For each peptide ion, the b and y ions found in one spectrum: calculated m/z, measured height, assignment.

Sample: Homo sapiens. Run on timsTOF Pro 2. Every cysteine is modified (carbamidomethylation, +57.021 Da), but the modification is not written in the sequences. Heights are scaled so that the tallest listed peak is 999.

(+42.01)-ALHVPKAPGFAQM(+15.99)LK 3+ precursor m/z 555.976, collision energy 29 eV
(364.198, 414) b3
(380.229, 368) b7(2+)
(407.232, 342) y3
(428.756, 325) b8(2+)
(454.239, 746) y8(2+)
(457.266, 428) b9(2+)
(463.266, 632) b4
(489.758, 453) y9(2+)
(530.801, 610) b10(2+)
(535.291, 318) y4
(553.805, 332) y10(2+)
(560.319, 86) b5
(602.331, 999) y11(2+)
(606.328, 203) y5
(630.348, 435) b12(2+)
(651.866, 903) y12(2+)
(688.414, 246) b6
(703.866, 257) b13(2+)
(720.395, 389) y13(2+)
(753.396, 125) y6
(759.451, 635) b7
(776.937, 328) y14(2+)
(810.418, 450) y7
(907.471, 564) y8
(913.525, 250) b9
(978.508, 253) y9
(1203.655, 214) y11

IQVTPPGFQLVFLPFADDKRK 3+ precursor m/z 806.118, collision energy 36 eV
(242.150, 301) b2
(341.218, 893) b3
(442.266, 380) b4
(636.372, 424) b6
(668.375, 430) y11(2+)
(840.461, 391) b8
(890.991, 458) y15(2+)
(968.520, 781) b9
(976.521, 480) y8
(988.044, 486) y17(2+)
(1038.568, 999) y18(2+)
(1088.102, 474) y19(2+)
(1236.674, 318) y10

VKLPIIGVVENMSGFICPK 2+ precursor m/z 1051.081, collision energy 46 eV
(517.280, 486) y4
(664.476, 999) b6
(808.402, 441) y7
(820.565, 477) b8
(1281.597, 567) y11
(1437.687, 558) y13